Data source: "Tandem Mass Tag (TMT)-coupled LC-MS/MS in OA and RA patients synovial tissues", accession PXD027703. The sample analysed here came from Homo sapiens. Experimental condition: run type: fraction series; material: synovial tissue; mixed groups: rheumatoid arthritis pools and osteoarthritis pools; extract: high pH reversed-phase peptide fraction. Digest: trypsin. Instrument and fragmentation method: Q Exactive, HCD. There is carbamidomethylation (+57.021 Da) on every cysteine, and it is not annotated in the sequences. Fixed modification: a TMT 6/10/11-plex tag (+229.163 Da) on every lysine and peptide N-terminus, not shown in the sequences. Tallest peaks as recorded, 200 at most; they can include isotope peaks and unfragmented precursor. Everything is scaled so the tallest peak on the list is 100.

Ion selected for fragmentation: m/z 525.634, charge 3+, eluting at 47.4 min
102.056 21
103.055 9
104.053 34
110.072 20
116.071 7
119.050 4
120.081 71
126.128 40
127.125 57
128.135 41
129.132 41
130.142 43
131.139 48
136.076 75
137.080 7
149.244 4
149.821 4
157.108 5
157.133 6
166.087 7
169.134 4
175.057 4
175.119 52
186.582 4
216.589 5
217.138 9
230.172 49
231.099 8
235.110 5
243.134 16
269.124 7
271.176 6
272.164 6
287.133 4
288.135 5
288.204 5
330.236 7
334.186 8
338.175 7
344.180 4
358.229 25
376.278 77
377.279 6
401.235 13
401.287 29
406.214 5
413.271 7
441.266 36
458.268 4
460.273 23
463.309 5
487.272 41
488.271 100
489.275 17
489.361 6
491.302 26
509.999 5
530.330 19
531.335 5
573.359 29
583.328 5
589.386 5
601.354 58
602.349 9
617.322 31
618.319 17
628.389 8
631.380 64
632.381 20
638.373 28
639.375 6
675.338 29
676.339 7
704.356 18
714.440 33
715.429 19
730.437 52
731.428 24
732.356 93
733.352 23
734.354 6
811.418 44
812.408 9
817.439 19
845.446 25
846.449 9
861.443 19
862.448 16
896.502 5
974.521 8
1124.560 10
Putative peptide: QEMGGIVTELIR
Chance of being right: 0.99
Elemental formula: C65[13C]4H120N17[15N]O21S
Monoisotopic mass: 1573.8701 Da
Protein match: CD82 antigen (CD82, P27701)
Position in protein: 115-126
Observed mass: 1573.880 Da
Identified fragments:
- immonium E, 102.056
- immonium M, 104.053
- reporter ion, 126.128
- reporter ion, 127.125
- reporter ion, 128.135
- reporter ion, 129.132
- reporter ion, 130.142
- reporter ion, 131.139
- y1-H2O, 157.108
- y1, 175.119
- intact tag, 230.172
- y2-NH3, 271.176
- y2, 288.204
- a1, 330.236
- TEL internal, 344.180
- b1, 358.229
- y3, 401.287
- b2, 487.272
- y4, 530.330
- y4 M+1, 531.335
- y5, 631.380
- y5 M+1, 632.381
- b4, 675.338
- b4 M+1, 676.339
- a5, 704.356
- b5, 732.356
- b6, 845.446
- b6 M+1, 846.449